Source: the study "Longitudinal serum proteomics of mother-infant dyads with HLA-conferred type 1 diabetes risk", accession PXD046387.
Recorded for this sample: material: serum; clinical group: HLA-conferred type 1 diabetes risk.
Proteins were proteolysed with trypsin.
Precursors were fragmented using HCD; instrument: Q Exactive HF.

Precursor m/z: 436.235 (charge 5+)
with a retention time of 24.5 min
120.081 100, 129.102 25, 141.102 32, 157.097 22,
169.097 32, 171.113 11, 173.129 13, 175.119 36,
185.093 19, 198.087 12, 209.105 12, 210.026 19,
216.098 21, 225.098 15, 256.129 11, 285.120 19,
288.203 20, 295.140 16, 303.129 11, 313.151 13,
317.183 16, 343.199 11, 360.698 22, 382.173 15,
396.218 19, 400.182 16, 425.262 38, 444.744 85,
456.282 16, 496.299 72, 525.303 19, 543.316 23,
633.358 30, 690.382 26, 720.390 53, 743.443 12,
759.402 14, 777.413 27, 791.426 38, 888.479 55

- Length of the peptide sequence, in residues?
  Number of residues: 20.

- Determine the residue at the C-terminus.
  Arginine [R].

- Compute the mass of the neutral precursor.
  2176.139 Da, calculated as (m/z − 1.00728) × 5.

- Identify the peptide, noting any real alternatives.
  KVDLSFSPSQSLPASHAHLR
Est. probability: 0.99

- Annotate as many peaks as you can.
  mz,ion
175.12,y1 +R
288.20,y2 +L
425.26,y3 +H
496.30,y4 +A
633.36,y5 +H
317.18,y5^2+
720.39,y6 +S
360.70,y6^2+
791.43,y7 +A
396.22,y7^2+
888.48,y8 +P
444.74,y8^2+
343.20,b3 +KVD
456.28,b4 +L
543.32,b5 +S
690.38,b6 +F
777.41,b7 +S
525.30,b5-H2O
759.40,b7-H2O
141.10,internal PA-CO
157.10,internal SP-CO
169.10,internal PA
185.09,internal SP
198.09,internal SQ-H2O
209.11,internal HA
216.10,internal SQ
225.10,internal SH
256.13,internal PAS
285.12,internal SQS-H2O
295.14,internal PSQ-H2O
303.13,internal SQS
313.15,internal PSQ
400.18,internal SPSQ
120.08,Imm-F

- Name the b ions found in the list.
  b3, b4, b5, b6 and b7.

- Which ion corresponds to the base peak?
  Peak m/z 120.081 -> Imm-F: the immonium ion of phenylalanine.

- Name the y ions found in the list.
  y1, y2, y3, y4, y5, y6, y7 and y8.

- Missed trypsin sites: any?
  It contains 1, located after K1.